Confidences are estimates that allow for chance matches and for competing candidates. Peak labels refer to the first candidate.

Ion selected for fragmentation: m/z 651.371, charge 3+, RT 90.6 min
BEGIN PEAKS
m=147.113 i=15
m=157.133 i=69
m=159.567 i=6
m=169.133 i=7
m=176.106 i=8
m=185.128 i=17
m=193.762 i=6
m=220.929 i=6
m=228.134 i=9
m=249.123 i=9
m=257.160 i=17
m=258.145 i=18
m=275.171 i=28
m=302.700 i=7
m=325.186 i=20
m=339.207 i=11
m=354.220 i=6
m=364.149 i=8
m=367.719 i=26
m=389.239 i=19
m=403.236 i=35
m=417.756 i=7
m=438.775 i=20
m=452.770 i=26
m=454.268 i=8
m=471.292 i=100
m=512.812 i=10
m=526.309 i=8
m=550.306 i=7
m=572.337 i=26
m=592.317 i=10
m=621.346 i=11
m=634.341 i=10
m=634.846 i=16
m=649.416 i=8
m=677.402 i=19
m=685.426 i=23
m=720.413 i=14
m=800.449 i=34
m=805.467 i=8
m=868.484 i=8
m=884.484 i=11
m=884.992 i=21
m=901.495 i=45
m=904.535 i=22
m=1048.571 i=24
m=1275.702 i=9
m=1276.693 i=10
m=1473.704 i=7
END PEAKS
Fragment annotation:
| m/z | ion |
|---|---|
| 147.113 | y1 |
| 275.171 | y2 |
| 471.292 | y4 |
| 572.337 | y5 |
| 685.426 | y6 |
| 800.449 | y7 |
| 901.495 | y8 |
| 1048.571 | y9 |
| 1275.702 | y12 |
| 884.484 | y16²⁺ |
| 185.128 | b2 |
| 677.402 | b6 |
| 339.207 | b6²⁺ |
| 367.719 | b7²⁺ |
| 805.467 | b8 |
| 403.236 | b8²⁺ |
| 904.535 | b9 |
| 452.770 | b9²⁺ |
| 526.309 | b10²⁺ |
| 634.341 | b12²⁺ |
| 257.160 | y2-H2O |
| 258.145 | y2-NH3 |
| 454.268 | y4-NH3 |
| 157.133 | a2 |
| 649.416 | a6 |
| 228.134 | NL internal |
| 249.123 | FT internal |
| 325.186 | PVQ internal |
| 364.149 | FTD internal |
| 884.992 | y16²⁺ isotope |
Matches:
- ALKNLHGAVFTDLTPVQK 0.99
Mods: none
Elemental formula: C89H146N24O25
Calculated mass: 1951.0891 Da
Matched intensity: 79%
Bonds covered: 12 of 17
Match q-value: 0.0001

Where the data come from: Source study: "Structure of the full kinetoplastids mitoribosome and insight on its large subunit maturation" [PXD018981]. Species listed for the study: Leishmania tarentolae and Trypanosoma cruzi cruzi. enzyme=trypsin. The experiment used Q Exactive as its mass spectrometer.